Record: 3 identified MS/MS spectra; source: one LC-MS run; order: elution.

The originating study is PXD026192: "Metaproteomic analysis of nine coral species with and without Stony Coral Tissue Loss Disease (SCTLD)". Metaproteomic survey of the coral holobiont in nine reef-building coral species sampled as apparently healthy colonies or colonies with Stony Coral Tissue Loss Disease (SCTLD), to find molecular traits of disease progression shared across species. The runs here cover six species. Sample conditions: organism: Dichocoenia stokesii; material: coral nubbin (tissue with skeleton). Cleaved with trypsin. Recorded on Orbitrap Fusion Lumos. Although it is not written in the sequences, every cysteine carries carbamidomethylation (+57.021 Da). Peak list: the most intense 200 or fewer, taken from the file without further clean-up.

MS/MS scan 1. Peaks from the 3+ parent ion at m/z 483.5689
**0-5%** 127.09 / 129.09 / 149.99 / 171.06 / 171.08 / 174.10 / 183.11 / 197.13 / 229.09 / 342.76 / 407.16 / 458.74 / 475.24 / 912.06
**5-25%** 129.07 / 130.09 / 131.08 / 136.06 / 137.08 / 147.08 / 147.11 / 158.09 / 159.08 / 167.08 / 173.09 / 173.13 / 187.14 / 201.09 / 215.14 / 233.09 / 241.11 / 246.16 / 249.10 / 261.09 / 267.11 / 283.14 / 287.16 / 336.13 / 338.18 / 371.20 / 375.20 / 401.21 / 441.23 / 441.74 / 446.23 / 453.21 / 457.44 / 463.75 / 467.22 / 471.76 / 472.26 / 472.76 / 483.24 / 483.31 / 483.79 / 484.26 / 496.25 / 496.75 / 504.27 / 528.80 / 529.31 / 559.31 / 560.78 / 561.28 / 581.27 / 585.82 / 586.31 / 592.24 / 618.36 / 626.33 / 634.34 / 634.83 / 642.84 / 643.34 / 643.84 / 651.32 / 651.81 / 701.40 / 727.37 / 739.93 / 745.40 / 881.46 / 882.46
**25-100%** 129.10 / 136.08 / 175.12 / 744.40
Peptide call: FYEQHGQLAEAR, fairly confident
Molecular formula: C64H93N19O20
Calculated monoisotopic mass: 1447.6844 Da
Error: +0.3 ppm
Intensity explained: 37%
Cleavages seen: 6 of 11
Neutral mass: 1447.685 Da
Order not shown by the fragments: Y2-Q4, G6-A9
Peak assignments: 175.12 is y1 | 246.16 is y2 | 375.20 is y3 | 744.40 is y7 | 881.46 is y8 | 441.23 is y8^2 | 651.32 is y11^2 | 158.09 is y1-17 | 727.37 is y7-17 | 496.25 is y9-18^2 | 560.78 is y10-18^2 | 283.14 is a2 | 136.08 is immonium Y | 137.08 is immonium Y iso1 | 441.74 is y8^2 iso1 | 496.75 is y9-18^2 iso1 | 745.40 is y7 iso1 | 882.46 is y8 iso1

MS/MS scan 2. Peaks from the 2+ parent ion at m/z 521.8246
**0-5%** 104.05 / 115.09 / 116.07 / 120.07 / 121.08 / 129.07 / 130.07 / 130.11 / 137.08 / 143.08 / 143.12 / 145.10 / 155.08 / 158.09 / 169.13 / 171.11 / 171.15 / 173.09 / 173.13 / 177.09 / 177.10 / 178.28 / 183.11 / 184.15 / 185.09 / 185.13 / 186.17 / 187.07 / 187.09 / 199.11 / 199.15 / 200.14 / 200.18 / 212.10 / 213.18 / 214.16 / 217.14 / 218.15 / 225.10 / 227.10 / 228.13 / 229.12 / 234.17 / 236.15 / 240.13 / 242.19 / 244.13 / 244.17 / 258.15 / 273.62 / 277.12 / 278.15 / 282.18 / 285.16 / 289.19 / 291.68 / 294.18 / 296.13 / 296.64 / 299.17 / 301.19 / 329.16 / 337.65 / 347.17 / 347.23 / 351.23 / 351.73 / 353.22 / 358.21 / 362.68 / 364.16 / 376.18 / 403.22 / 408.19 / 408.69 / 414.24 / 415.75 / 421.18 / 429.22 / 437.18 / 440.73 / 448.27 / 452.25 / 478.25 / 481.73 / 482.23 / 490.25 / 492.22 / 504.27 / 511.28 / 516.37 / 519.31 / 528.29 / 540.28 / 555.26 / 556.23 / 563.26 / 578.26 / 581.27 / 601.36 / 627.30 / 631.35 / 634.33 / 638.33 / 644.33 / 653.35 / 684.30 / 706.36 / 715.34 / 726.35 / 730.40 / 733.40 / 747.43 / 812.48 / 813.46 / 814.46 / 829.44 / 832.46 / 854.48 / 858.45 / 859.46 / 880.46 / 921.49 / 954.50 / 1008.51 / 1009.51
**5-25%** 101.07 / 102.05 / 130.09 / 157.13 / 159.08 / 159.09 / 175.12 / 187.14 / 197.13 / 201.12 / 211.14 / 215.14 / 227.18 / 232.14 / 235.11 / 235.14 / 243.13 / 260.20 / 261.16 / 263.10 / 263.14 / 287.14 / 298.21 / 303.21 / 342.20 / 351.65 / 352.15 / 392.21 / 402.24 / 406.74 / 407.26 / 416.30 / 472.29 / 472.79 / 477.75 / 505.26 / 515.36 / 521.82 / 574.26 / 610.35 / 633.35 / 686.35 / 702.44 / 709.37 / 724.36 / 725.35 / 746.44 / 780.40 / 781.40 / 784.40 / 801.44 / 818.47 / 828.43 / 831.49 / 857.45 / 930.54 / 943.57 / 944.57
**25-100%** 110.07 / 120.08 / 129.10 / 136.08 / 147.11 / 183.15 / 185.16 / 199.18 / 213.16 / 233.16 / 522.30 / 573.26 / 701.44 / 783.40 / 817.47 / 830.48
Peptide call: VLEWVLKR, confident
Molecular formula: C50H83N13O11
Calculated monoisotopic mass: 1041.6335 Da
Error: +1.1 ppm
Intensity explained: 21%
Cleavages seen: 7 of 7
Neutral mass: 1041.635 Da
Order not shown by the fragments: none
Peak assignments: 175.12 is y1 | 303.21 is y2 | 416.30 is y3 | 515.36 is y4 | 701.44 is y5 | 351.23 is y5^2 | 830.48 is y6 | 415.75 is y6^2 | 943.57 is y7 | 472.29 is y7^2 | 213.16 is b2 | 342.20 is b3 | 528.29 is b4 | 158.09 is y1-17 | 812.48 is y6-18 | 813.46 is y6-17 | 406.74 is y6-18^2 | 185.16 is a2 | 521.82 is prec^2 | 102.05 is immonium E | 159.09 is immonium W | 186.17 is a2 iso1 | 214.16 is b2 iso1 | 351.73 is y5^2 iso1 | 472.79 is y7^2 iso1 | 516.37 is y4 iso1 | 702.44 is y5 iso1 | 814.46 is y6-17 iso1 | 831.49 is y6 iso1 | 944.57 is y7 iso1

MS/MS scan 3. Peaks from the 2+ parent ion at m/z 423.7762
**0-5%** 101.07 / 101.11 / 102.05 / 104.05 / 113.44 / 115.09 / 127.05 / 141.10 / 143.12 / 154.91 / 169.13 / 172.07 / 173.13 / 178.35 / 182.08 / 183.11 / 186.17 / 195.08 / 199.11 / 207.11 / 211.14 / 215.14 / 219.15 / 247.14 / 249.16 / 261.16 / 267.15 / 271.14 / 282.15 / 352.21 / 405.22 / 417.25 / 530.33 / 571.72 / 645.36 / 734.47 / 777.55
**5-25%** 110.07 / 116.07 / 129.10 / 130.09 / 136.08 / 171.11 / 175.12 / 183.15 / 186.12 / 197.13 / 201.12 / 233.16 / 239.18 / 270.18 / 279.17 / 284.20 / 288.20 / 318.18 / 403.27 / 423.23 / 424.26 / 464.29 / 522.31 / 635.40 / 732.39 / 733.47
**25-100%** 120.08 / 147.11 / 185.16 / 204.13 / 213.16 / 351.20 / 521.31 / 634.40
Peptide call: IVIGLFGK, confident
Molecular formula: C42H71N9O9
Calculated monoisotopic mass: 845.5375 Da
Error: +0.4 ppm
Intensity explained: 68%
Cleavages seen: 7 of 7
Neutral mass: 845.538 Da
Order not shown by the fragments: none
Peak assignments: 147.11 is y1 | 204.13 is y2 | 351.20 is y3 | 464.29 is y4 | 521.31 is y5 | 261.16 is y5^2 | 634.40 is y6 | 733.47 is y7 | 213.16 is b2 | 129.10 is y1-18 | 130.09 is y1-17 | 186.12 is y2-18 | 185.16 is a2 | 143.12 is internal-IG-28 | 171.11 is internal-IG | 270.18 is internal-VIG | 284.20 is internal-IGL | 318.18 is internal-GLF | 101.11 is immonium K | 120.08 is immonium F | 186.17 is a2 iso1 | 352.21 is y3 iso1 | 522.31 is y5 iso1 | 635.40 is y6 iso1 | 734.47 is y7 iso1